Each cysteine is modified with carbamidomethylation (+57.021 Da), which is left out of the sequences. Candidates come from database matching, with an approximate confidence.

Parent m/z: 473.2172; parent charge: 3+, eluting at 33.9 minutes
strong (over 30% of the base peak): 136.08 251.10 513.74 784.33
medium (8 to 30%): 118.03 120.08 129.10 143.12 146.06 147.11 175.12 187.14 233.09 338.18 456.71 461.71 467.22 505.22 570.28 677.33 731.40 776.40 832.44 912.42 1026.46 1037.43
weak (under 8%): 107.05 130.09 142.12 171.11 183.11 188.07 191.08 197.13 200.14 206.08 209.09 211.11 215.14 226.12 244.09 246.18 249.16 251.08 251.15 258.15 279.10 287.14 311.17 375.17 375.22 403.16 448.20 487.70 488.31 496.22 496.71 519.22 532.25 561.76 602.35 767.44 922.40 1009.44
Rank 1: DYINKN[Ammonia-loss]GYEYR [likely, 70%]
Fragment annotation: imm Y (136.08), y1 (175.12), int. KN[Ammonia-loss] (226.12), a2 (251.10), b2 (279.10), y2 (338.18), y7-17^2 (448.20), y7^2 (456.71), y3 (467.22), y8-17^2 (505.22), y8^2 (513.74), y9-17^2 (561.76), y9^2 (570.28), y6 (784.33), y7 (912.42), y8-17 (1009.44), y8 (1026.46)

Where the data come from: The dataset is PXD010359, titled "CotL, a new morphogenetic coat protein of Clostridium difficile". The sample was prepared from Clostridioides difficile 630. Sample details: strain: 630; material: spores; extract: total spore proteins, urea 8 M. Protein cleavage by trypsin. Mass spectrometer Q Exactive HF, fragmentation HCD.